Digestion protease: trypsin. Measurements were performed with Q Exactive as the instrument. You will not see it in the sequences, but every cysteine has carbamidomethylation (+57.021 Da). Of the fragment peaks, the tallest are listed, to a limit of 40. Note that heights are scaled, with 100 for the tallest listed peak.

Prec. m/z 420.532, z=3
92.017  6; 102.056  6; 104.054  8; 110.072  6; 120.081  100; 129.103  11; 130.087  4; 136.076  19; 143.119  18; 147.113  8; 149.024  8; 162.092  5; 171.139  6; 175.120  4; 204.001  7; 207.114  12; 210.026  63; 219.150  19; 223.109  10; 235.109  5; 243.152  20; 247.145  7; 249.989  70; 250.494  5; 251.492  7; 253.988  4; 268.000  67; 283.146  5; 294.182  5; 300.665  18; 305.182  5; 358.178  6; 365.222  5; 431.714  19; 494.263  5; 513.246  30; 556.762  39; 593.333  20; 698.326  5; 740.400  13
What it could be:
  FSYFDDGRPR | 99%
Mods: none
Molecular formula: C57H78N16O17
Matched intensity: 41%
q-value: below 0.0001
Observed mass: 1258.574 Da
Residues whose order the peaks leave open: G7-P9
Labelled peaks:
92.017  6 [unassigned]; 102.056  6 [unassigned]; 104.054  8 [unassigned]; 110.072  6 [unassigned]; 120.081  100 [immonium F]; 129.103  11 [unassigned]; 130.087  4 [unassigned]; 136.076  19 [immonium Y]; 143.119  18 [unassigned]; 147.113  8 [unassigned]; 149.024  8 [unassigned]; 162.092  5 [unassigned]; 171.139  6 [unassigned]; 175.120  4 [y1]; 204.001  7 [unassigned]; 207.114  12 [a2]; 210.026  63 [unassigned]; 219.150  19 [unassigned]; 223.109  10 [unassigned]; 235.109  5 [b2]; 243.152  20 [y4++]; 247.145  7 [unassigned]; 249.989  70 [unassigned]; 250.494  5 [unassigned]; 251.492  7 [unassigned]; 253.988  4 [unassigned]; 268.000  67 [unassigned]; 283.146  5 [unassigned]; 294.182  5 [unassigned]; 300.665  18 [y5++]; 305.182  5 [unassigned]; 358.178  6 [y6++]; 365.222  5 [unassigned]; 431.714  19 [y7++]; 494.263  5 [unassigned]; 513.246  30 [y8++]; 556.762  39 [y9++]; 593.333  20 [unassigned]; 698.326  5 [y6-NH3]; 740.400  13 [unassigned]